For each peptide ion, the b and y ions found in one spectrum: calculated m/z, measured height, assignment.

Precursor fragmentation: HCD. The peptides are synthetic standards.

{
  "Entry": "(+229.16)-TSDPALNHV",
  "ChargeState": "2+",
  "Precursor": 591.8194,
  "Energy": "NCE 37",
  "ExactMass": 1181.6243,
  "msms": {"255.145": [36, "y2"], "331.218": [4, "b1"], "369.188": [8, "y3"], "418.250": [4, "b2"], "482.272": [2, "y4"], "533.277": [100, "b3"], "630.330": [4, "b4"], "650.362": [10, "y6"], "701.367": [36, "b5"], "814.451": [21, "b6"], "928.494": [35, "b7"]}
}

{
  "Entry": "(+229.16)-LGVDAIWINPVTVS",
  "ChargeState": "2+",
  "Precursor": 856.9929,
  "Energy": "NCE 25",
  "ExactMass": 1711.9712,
  "msms": {"205.118": [2, "y2"], "306.166": [7, "y3"], "343.254": [1, "b1"], "499.344": [2, "b3"], "502.287": [28, "y5"], "614.371": [4, "b4"], "616.330": [10, "y6"], "685.408": [9, "b5"], "798.492": [64, "b6"], "915.493": [2, "y8"], "984.572": [38, "b7"], "1097.656": [63, "b8"], "1211.699": [100, "b9"], "1407.820": [4, "b11"]}
}

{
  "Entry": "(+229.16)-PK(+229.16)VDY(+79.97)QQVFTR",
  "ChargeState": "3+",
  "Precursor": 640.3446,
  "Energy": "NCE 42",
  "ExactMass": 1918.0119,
  "msms": {"175.119": [70, "y1"], "276.167": [15, "y2"], "342.744": [27, "b2^2"], "392.278": [13, "b3^2"], "423.235": [24, "y3"], "449.792": [100, "b4^2"], "522.303": [13, "y4"], "571.307": [17, "b5^2"], "635.336": [31, "b6^2"], "650.362": [14, "y5"], "684.481": [2, "b2"], "699.365": [37, "b7^2"], "748.899": [5, "b8^2"], "778.421": [7, "y6"], "796.905": [4, "y10^2"], "872.957": [9, "b10^2"], "898.576": [3, "b4"], "1021.450": [15, "y7"], "1136.477": [6, "y8"], "1235.546": [4, "y9"]}
}

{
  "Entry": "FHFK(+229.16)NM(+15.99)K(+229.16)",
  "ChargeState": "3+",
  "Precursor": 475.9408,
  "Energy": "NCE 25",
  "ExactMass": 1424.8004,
  "msms": {"285.135": [57, "b2"], "376.276": [11, "y1"], "395.234": [16, "b4^2"], "432.203": [12, "b3"], "452.256": [7, "b5^2"], "497.810": [24, "y4^2"], "523.311": [4, "y2"], "525.773": [4, "b6^2"], "571.344": [100, "y5^2"], "637.354": [11, "y3"]}
}

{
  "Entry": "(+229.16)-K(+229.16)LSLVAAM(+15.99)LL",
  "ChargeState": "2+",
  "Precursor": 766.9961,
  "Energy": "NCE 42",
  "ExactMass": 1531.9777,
  "msms": {"132.102": [1, "y1"], "245.186": [4, "y2"], "392.221": [1, "y3"], "500.352": [72, "b5^2"], "535.871": [100, "b6^2"], "571.389": [57, "b7^2"], "587.428": [10, "b1"], "644.907": [3, "b8^2"], "700.512": [4, "b2"], "787.544": [9, "b3"], "900.628": [10, "b4"], "999.697": [8, "b5"], "1070.734": [7, "b6"], "1141.771": [4, "b7"]}
}

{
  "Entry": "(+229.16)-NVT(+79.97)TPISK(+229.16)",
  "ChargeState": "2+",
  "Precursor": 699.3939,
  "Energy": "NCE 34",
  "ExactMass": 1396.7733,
  "msms": {"344.213": [54, "b1"], "376.276": [34, "y1"], "443.282": [43, "b2"], "463.308": [38, "y2"], "576.392": [5, "y3"], "673.445": [100, "y4"], "725.343": [2, "b4"], "774.492": [59, "y5"], "1054.575": [3, "y7"]}
}

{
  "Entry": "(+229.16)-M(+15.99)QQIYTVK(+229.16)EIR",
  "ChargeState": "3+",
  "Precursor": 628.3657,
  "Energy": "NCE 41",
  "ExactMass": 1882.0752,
  "msms": {"175.119": [77, "y1"], "288.203": [100, "y2"], "377.206": [7, "b1"], "387.755": [2, "y4^2"], "417.246": [6, "y3"], "437.290": [8, "y5^2"], "487.813": [4, "y6^2"], "505.264": [6, "b2"], "625.887": [7, "y8^2"], "633.323": [12, "b3"], "689.916": [9, "y9^2"], "733.926": [1, "b8^2"], "746.407": [8, "b4"], "753.946": [18, "y10^2"], "774.503": [8, "y4"], "798.447": [3, "b9^2"], "873.572": [7, "y5"], "909.470": [1, "b5"], "974.620": [17, "y6"], "1010.518": [1, "b6"], "1137.683": [30, "y7"], "1250.767": [12, "y8"], "1378.826": [6, "y9"]}
}

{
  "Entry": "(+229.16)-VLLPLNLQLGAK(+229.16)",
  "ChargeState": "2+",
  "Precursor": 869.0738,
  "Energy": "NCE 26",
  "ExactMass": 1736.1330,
  "msms": {"329.239": [22, "b1"], "376.276": [11, "y1"], "442.323": [29, "b2"], "447.313": [3, "y2"], "504.334": [14, "y3"], "555.407": [100, "b3"], "591.874": [7, "y9^2"], "617.418": [9, "y4"], "648.416": [4, "y10^2"], "652.460": [1, "b4"], "704.958": [2, "y11^2"], "745.477": [7, "y5"], "765.544": [5, "b5"], "858.561": [5, "y6"], "879.586": [5, "b6"], "972.604": [6, "y7"], "992.671": [6, "b7"], "1085.688": [2, "y8"], "1120.729": [6, "b8"], "1182.741": [94, "y9"], "1233.813": [7, "b9"], "1290.835": [2, "b10"], "1295.825": [17, "y10"], "1361.872": [5, "b11"], "1408.909": [18, "y11"]}
}

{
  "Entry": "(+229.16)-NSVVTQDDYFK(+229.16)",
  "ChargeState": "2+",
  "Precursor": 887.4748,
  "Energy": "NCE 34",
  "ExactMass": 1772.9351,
  "msms": {"344.213": [53, "b1"], "376.276": [74, "y1"], "431.245": [71, "b2"], "523.344": [41, "y2"], "530.314": [98, "b3"], "629.382": [77, "b4"], "686.407": [100, "y3"], "730.430": [29, "b5"], "801.434": [55, "y4"], "858.488": [18, "b6"], "916.461": [27, "y5"], "973.515": [40, "b7"], "1044.520": [18, "y6"], "1088.542": [52, "b8"], "1145.568": [56, "y7"], "1244.636": [39, "y8"], "1251.605": [14, "b9"], "1343.704": [9, "y9"], "1398.674": [10, "b10"], "1430.736": [14, "y10"]}
}